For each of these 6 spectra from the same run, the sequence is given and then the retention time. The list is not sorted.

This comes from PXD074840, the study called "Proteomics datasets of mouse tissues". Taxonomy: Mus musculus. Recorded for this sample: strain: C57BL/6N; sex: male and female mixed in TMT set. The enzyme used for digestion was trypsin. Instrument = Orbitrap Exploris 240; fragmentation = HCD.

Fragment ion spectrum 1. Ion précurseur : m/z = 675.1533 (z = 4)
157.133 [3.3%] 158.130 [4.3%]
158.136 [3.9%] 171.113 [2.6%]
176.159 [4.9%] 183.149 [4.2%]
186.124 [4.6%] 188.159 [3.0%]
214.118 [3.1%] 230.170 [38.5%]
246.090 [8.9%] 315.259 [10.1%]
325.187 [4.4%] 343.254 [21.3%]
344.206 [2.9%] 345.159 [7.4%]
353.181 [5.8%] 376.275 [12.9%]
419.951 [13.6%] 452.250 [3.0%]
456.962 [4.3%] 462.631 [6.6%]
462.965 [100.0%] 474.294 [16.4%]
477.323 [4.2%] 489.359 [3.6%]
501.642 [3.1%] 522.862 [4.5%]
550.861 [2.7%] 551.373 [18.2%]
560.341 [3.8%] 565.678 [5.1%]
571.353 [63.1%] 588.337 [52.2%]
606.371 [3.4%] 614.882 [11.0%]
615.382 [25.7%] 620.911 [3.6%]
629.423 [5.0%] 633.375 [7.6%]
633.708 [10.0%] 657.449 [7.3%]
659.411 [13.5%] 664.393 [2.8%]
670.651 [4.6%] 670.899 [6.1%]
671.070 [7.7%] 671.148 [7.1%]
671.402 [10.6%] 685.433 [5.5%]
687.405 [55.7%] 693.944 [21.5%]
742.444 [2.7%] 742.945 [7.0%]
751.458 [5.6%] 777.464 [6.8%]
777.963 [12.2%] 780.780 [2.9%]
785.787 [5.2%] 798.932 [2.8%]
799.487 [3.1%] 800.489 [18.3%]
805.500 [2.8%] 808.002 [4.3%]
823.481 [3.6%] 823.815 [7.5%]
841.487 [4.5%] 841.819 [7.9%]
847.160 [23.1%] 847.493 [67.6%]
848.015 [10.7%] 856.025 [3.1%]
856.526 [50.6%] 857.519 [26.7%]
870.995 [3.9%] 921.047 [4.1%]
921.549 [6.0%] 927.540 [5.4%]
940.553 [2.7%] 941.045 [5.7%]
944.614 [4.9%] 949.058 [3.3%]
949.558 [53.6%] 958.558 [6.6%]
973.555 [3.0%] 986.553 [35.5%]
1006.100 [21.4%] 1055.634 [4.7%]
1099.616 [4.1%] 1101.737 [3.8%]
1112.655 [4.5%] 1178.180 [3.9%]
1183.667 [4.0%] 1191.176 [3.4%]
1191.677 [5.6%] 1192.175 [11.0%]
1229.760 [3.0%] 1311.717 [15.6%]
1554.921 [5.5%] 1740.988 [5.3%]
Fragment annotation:
171.113 IG internal
186.124 NV-CO internal
214.118 NV internal
230.170 tag ion
246.090 MN internal
315.259 a1
343.254 b1
345.159 MNV internal
376.275 y1
419.951 y7^3+
462.965 y8^3+
474.294 b2
477.323 y2
522.862 y5^2+
551.373 y6^2+
560.341 a3
571.353 y11^3+
588.337 b3
620.911 y7-NH3^2+
629.423 y7^2+
633.375 y13^3+
633.708 y13^3+ isotope
659.411 a4
670.651 precursor-H2O^4+
670.899 precursor-NH3^4+
671.070 y14^3+
671.148 precursor-NH3^4+ isotope
671.402 precursor-NH3^4+ 2nd isotope
685.433 y8-NH3^2+
687.405 b4
693.944 y8^2+
742.945 y9-NH3^2+
751.458 y9^2+
785.787 y17^3+
798.932 b12^2+
799.487 y10-NH3^2+
800.489 b5
808.002 y10^2+
848.015 y11-NH3^2+
856.526 y11^2+
857.519 b6
921.047 y12^2+
921.549 y12^2+ isotope
940.553 y13-H2O^2+
941.045 y13-NH3^2+
949.558 y13^2+
958.558 a7
986.553 b7
1006.100 y14^2+
1055.634 y15^2+
1101.737 y6
1112.655 y16^2+
1178.180 y17^2+
1311.717 b10
Hits:
- (+229.16)-IMNVIGEPIDERGPIK(+229.16)TK(+229.16) 0.99
tR = 54.8 min

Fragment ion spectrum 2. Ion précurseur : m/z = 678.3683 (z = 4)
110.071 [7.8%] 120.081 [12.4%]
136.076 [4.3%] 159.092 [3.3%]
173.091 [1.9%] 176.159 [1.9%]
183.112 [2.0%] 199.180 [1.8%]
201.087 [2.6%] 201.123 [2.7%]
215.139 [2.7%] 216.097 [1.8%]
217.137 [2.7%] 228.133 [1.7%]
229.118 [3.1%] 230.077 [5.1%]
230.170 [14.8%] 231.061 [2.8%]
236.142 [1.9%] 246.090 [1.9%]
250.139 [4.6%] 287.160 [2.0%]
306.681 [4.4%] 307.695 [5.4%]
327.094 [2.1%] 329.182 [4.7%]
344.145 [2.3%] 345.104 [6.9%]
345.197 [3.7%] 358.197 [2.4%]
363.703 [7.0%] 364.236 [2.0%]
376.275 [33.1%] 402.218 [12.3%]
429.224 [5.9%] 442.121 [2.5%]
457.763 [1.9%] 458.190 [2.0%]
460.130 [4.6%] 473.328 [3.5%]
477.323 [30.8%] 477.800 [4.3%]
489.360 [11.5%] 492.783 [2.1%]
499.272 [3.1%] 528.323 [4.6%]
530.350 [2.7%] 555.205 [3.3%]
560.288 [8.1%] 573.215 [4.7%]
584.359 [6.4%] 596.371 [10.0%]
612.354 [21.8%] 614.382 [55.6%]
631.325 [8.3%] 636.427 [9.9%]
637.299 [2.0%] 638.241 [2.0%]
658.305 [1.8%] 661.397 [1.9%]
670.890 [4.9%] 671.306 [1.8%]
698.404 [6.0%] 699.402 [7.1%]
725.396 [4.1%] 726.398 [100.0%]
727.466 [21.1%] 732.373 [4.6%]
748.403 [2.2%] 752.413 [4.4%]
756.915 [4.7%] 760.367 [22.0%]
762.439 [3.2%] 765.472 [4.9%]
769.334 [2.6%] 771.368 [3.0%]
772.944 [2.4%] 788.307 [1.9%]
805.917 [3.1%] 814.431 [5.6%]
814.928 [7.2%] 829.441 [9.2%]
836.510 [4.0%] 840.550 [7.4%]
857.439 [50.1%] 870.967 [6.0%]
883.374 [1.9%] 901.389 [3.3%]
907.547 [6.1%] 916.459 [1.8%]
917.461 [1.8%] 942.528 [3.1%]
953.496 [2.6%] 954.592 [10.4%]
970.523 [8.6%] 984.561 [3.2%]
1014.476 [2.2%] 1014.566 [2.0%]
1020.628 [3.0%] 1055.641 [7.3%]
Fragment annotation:
110.071 imm H
201.123 LD-CO internal
215.139 LT internal
216.097 TN internal
228.133 LN internal
229.118 LD internal
230.077 DGG internal
230.170 tag ion
231.061 DD internal
246.090 NM internal
307.695 y3^2+
329.182 LTN internal
344.145 LDD internal
345.104 DDGG internal
345.197 b1
364.236 y4^2+
376.275 y1
402.218 b2
477.323 y2
477.800 y6^2+
499.272 b3
528.323 y7^2+
584.359 a4
596.371 y3-H2O
612.354 b4
614.382 y3
670.890 y10^2+
698.404 a5
699.402 y11^2+
726.398 b5
727.466 y4
748.403 y12-NH3^2+
756.915 y12^2+
805.917 y13-NH3^2+
814.431 y13^2+
814.928 y13^2+ isotope
829.441 a6
840.550 y5
857.439 b6
870.967 y14^2+
942.528 a7
953.496 b7-NH3
954.592 y6
970.523 b7
1055.641 y7
Hits:
- (+229.16)-DGPLNMILDDGGDLTNLIHTK(+229.16) 0.99
tR = 80.5 min

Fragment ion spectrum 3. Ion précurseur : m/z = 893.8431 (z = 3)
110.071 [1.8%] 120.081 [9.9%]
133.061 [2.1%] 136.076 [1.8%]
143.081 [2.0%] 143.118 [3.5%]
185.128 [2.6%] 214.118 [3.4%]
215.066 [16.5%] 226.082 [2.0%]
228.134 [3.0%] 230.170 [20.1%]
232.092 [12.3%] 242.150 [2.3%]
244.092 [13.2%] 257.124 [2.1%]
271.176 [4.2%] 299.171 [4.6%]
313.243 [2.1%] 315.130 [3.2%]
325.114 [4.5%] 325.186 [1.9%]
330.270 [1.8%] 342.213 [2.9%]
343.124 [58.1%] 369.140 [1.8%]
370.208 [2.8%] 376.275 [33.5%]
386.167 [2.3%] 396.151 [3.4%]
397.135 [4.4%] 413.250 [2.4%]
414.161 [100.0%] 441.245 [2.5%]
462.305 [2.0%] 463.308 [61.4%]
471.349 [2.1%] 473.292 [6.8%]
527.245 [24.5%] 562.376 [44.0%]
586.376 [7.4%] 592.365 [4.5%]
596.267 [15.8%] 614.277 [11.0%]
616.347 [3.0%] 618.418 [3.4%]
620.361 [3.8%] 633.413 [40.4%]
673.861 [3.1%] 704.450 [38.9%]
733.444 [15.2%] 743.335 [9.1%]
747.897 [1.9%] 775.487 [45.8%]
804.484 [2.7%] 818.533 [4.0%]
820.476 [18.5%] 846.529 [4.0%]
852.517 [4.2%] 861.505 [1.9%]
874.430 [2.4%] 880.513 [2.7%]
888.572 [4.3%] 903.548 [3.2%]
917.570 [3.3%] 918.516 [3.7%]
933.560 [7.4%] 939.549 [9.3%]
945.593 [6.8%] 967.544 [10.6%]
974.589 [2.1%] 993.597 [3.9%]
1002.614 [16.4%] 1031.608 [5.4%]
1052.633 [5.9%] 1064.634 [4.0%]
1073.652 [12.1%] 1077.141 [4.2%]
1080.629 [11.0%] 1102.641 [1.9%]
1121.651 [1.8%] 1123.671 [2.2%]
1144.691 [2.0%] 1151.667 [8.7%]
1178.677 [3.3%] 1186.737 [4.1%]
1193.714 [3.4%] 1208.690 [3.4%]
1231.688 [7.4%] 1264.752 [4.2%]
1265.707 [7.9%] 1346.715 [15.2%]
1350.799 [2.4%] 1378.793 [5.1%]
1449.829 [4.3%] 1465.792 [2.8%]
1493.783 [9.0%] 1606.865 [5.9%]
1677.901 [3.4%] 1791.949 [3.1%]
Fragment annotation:
120.081 imm F
143.081 AA internal
185.128 AL internal
214.118 AAA internal
215.066 b2
228.134 GGI internal
230.170 tag ion
242.150 LAG internal
244.092 DQ internal
299.171 LAGG internal
315.130 a3
325.114 b3-H2O
343.124 b3
376.275 y1
386.167 a4
396.151 b4-H2O
397.135 b4-NH3
414.161 b4
463.308 y2
471.349 LK(+229.16) internal
473.292 K(+229.16)D internal
527.245 b5
562.376 y3
586.376 LK(+229.16)D internal
596.267 b6-H2O
614.277 b6
616.347 b9^2+
618.418 FLK(+229.16) internal
620.361 K(+229.16)DF internal
633.413 y4
673.861 b10^2+
704.450 y5
733.444 FLK(+229.16)D internal
743.335 b7-H2O
775.487 y6
874.430 b8
888.572 y7
903.548 y14^2+
945.593 y8
1002.614 y9
1073.652 y10
1077.141 y17^2+
1186.737 y11
1231.688 b9
1346.715 b10
1465.792 a11
1493.783 b11
1606.865 b12
1677.901 b13
1791.949 b15
Hits:
- (+42.01)-GDQALSFLK(+229.16)DFLAGGIAAAVSK(+229.16) 0.99
tR = 98.9 min

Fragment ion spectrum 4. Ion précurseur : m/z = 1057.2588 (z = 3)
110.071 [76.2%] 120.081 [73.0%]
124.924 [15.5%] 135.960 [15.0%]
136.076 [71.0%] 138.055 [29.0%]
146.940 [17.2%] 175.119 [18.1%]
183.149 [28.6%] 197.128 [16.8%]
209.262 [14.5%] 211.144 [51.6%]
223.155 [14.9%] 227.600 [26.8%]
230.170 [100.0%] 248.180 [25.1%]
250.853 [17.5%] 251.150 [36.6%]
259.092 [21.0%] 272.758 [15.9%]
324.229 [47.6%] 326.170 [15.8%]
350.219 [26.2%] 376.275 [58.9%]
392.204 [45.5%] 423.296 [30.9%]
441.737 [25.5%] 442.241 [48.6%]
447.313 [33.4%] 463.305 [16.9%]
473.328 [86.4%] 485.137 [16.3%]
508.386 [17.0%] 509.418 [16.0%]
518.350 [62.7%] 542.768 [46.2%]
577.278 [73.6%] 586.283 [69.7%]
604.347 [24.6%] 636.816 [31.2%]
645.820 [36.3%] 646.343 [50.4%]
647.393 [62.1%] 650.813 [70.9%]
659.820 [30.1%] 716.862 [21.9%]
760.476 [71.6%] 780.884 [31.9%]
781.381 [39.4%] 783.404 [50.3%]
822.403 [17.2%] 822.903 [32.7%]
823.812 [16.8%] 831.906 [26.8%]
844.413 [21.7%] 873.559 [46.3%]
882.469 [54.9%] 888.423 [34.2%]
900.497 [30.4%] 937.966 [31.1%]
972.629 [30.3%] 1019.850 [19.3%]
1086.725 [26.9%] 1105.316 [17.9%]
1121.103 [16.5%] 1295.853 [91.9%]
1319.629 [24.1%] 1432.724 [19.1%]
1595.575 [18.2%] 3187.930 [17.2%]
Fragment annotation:
110.071 imm H
120.081 imm F
183.149 PL-CO internal
197.128 VP internal
211.144 PL internal
230.170 tag ion
324.229 PLL internal
376.275 y1
392.204 b5^2+
423.296 VPLL internal
441.737 b6^2+
447.313 y2
518.350 y3
542.768 b8^2+
577.278 b9-H2O^2+
586.283 b9^2+
646.343 b4
647.393 y4
650.813 b10-H2O^2+
659.820 b10^2+
760.476 y5
780.884 b12^2+
781.381 b12^2+ isotope
783.404 b5
822.403 b13-H2O^2+
822.903 b13-H2O^2+ isotope
873.559 y6
882.469 b6
888.423 b14^2+
937.966 b15^2+
972.629 y7
1295.853 y10
Hits:
- (+229.16)-AVMDHVSDSFLETNVPLLVLIEAAK(+229.16) 0.99
tR = 93.1 min

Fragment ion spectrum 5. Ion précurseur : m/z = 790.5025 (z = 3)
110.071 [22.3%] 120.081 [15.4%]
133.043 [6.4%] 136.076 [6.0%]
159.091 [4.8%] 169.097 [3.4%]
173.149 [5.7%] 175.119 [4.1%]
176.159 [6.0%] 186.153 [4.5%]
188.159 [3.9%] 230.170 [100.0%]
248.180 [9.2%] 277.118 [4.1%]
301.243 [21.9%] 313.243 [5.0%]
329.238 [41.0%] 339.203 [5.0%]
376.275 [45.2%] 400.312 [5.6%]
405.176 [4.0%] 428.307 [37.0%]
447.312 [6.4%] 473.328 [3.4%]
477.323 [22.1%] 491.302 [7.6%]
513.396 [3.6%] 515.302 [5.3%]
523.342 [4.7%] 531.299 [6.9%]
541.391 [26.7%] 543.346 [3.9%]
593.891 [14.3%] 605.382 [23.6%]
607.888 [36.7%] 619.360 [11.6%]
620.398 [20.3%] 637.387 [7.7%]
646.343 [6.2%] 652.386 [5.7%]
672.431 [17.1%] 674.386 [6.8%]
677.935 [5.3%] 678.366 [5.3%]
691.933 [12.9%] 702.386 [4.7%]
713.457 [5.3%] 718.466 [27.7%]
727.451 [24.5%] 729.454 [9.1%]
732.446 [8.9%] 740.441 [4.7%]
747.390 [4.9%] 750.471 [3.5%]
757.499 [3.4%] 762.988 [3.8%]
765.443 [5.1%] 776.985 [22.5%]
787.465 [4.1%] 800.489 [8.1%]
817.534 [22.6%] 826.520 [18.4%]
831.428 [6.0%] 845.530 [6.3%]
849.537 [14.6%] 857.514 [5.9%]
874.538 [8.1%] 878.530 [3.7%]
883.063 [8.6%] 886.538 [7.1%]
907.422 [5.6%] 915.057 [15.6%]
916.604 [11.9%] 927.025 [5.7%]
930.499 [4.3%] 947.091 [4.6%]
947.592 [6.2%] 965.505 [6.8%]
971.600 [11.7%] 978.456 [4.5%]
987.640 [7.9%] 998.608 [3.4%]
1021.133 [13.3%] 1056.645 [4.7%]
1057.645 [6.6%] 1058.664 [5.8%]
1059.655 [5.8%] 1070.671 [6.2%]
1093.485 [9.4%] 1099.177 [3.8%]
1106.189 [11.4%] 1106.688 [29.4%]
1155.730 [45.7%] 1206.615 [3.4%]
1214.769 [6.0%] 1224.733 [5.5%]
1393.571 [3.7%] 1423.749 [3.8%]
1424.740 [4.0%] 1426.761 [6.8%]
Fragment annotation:
169.097 PA internal
230.170 tag ion
301.243 a1
329.238 b1
339.203 PAAV internal
376.275 y1
400.312 a2
428.307 b2
477.323 y2
513.396 a3
541.391 b3
543.346 GAGK(+229.16) internal
605.382 y3
607.888 b8^2+
672.431 b4
691.933 b10^2+
718.466 y4
727.451 b11^2+
729.454 b5
776.985 b12^2+
800.489 b6
817.534 y5
826.520 b13^2+
849.537 y13^2+
857.514 b7
883.063 b14^2+
915.057 y14^2+
916.604 y6
947.091 b15^2+
947.592 b15^2+ isotope
971.600 y15^2+
987.640 y7
1021.133 y16^2+
1155.730 y9
1214.769 b8
Hits:
- (+229.16)-VVIMGAGK(+229.16)PAAVVLQTK(+229.16) 0.99
Looks chimeric with: (+229.16)-ETLEEVFEK(+229.16) (2+, m/z 791.44): y3 652.386, b4 702.386, b5 831.428, b6 930.499, b8 1206.615
tR = 58.4 min

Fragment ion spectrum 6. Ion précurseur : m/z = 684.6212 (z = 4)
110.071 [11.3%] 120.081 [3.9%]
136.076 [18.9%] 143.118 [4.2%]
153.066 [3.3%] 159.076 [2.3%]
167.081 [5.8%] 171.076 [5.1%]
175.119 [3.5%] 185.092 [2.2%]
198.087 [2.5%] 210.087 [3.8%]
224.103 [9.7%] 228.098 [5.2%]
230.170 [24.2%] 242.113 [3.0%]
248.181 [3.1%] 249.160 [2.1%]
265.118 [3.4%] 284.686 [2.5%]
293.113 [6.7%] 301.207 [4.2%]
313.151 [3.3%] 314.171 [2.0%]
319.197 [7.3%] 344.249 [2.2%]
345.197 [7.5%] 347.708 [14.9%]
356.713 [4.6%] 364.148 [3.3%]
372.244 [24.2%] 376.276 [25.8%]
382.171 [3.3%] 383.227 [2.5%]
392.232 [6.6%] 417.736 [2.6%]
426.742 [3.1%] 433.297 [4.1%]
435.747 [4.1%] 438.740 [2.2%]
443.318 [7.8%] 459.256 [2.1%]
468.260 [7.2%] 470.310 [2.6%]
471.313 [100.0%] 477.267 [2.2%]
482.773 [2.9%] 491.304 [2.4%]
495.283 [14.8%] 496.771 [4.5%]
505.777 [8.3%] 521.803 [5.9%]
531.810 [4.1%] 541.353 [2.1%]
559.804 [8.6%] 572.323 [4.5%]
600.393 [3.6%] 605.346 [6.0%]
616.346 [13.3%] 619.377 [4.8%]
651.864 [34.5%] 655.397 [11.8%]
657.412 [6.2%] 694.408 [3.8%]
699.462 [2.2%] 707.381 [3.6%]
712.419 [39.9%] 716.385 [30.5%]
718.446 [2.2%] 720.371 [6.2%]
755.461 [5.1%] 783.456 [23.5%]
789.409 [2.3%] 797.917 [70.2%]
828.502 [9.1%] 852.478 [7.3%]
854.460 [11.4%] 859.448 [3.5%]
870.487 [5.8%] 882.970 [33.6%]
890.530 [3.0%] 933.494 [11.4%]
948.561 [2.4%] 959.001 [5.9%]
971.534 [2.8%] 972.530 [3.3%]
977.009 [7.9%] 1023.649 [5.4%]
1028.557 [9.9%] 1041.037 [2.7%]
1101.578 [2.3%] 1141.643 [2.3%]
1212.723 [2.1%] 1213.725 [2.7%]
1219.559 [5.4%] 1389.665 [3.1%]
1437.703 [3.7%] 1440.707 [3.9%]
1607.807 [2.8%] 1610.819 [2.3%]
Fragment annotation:
136.076 imm Y
159.076 AS internal
167.081 PS-H2O internal
185.092 PS internal
224.103 PSG-H2O internal
230.170 tag ion
242.113 PSG internal
265.118 YE-CO internal
293.113 YE internal
301.207 b1
313.151 PSGA internal
314.171 EAL internal
344.249 a2
364.148 YEA internal
372.244 b2
376.276 y1
438.740 y5^2+
443.318 a3
471.313 b3
491.304 y2
495.283 y6^2+
559.804 y7^2+
605.346 y3
616.346 y8^2+
651.864 y9^2+
655.397 b5
694.408 b6-H2O
707.381 y10-H2O^2+
712.419 b6
716.385 y10^2+
720.371 y4
755.461 a7
783.456 b7
789.409 y11-NH3^2+
797.917 y11^2+
852.478 b8-H2O
854.460 y12^2+
859.448 y5-NH3
870.487 b8
882.970 y13^2+
933.494 y14^2+
971.534 b9
972.530 y6-NH3
977.009 y15^2+
1028.557 b10
1041.037 y17^2+
1101.578 y7-NH3
1141.643 b11
Hits:
- (+229.16)-AAVPSGASTGIYEALELRDNDK(+229.16) 0.99
tR = 56.2 min